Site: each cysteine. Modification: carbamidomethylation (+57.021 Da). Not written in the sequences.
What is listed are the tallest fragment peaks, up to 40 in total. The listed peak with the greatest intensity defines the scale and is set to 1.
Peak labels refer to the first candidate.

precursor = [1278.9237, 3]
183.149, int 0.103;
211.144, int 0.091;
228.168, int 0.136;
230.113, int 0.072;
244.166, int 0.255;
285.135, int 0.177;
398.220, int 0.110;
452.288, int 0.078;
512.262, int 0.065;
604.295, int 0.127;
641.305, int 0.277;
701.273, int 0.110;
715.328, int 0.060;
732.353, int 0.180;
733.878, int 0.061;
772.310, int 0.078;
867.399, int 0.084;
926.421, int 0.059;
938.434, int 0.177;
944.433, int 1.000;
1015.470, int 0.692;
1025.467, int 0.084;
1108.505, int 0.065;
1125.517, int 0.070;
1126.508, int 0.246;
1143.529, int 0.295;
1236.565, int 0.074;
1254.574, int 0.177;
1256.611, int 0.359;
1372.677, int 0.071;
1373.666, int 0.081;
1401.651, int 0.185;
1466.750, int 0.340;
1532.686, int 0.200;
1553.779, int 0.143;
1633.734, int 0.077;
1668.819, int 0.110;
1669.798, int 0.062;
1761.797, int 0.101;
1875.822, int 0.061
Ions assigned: 244.166 (y2), 604.295 (y6), 732.353 (y7), 944.433 (y9), 1015.470 (y10), 1143.529 (y11), 1256.611 (y12), 1466.750 (y14), 733.878 (y14++), 1553.779 (y15), 1668.819 (y16), 285.135 (b2), 398.220 (b3), 512.262 (b4), 641.305 (b5), 867.399 (b7), 938.434 (b8), 1025.467 (b9), 1126.508 (b10), 1254.574 (b11), 1401.651 (b12), 1532.686 (b13), 1633.734 (b14), 1761.797 (b15), 1875.822 (b16), 715.328 (y7-NH3), 926.421 (y9-H2O), 1125.517 (y11-H2O), 1108.505 (b10-H2O), 1236.565 (b11-H2O), 183.149 (internal-PI-CO), 211.144 (internal-PI), 230.113 (internal-TQ), 452.288 (internal-PILQ)
Proposed peptides: {"FHLNEPEASTQFMTQNYQDSPILQAPDQGSSEPK": "99%"}
Monoisotopic mass: 3833.7479 Da; Matched intensity: 92%; Source protein: Phosphatidylethanolamine binding protein 4 (PEBP4, A0A9L0T910); Protein's organism: Equus caballus

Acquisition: Taxon: Equus caballus. Sample conditions: material: seminal plasma. Protease: trypsin. Spectra were acquired by HCD fragmentation; the instrument was Q Exactive HF.